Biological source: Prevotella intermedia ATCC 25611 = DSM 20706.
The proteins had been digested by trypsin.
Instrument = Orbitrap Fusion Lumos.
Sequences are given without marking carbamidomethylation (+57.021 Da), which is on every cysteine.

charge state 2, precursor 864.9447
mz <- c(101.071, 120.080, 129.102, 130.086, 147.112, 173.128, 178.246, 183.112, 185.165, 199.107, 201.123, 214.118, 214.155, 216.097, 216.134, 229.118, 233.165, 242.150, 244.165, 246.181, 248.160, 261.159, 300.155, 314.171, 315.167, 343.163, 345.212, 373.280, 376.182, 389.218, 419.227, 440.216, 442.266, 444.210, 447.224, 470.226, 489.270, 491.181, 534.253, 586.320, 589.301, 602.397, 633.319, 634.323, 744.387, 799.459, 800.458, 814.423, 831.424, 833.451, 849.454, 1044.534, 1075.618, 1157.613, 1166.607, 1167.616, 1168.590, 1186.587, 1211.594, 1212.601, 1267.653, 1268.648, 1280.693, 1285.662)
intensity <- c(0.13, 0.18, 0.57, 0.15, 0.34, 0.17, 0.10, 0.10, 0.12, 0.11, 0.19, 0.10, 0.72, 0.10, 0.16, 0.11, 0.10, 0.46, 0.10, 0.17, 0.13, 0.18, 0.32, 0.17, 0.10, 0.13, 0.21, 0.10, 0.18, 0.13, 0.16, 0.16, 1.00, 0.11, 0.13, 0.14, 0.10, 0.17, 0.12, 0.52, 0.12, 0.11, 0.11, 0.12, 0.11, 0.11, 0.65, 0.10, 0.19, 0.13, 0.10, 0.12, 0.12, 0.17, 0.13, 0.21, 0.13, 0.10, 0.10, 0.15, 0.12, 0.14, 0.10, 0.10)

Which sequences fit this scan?
LDNTQLNVSGTPLNDK (prob. 99%)

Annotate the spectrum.
129.102 is y1-H2O | 586.320 is y5 | 147.112 is y1 | 201.123 is a2 | 831.424 is y8 | 376.182 is y3 | 1157.613 is y11 | 440.216 is int. PLND | 130.086 is y1-NH3 | 1268.648 is y12-NH3 | 101.071 is immonium Q | 343.163 is b3 | 1044.534 is y10 | 1267.653 is y12-H2O | 444.210 is b4 | 744.387 is y7 | 229.118 is b2 | 1285.662 is y12 | 315.167 is a3 | 489.270 is y4
Probably co-isolated: ADLFISVHTNSVPPTK, charge 2, m/z 863.46; its peaks: 248.160 is y2 | 300.155 is b3 | 345.212 is y3 | 442.266 is y4 | 447.224 is b4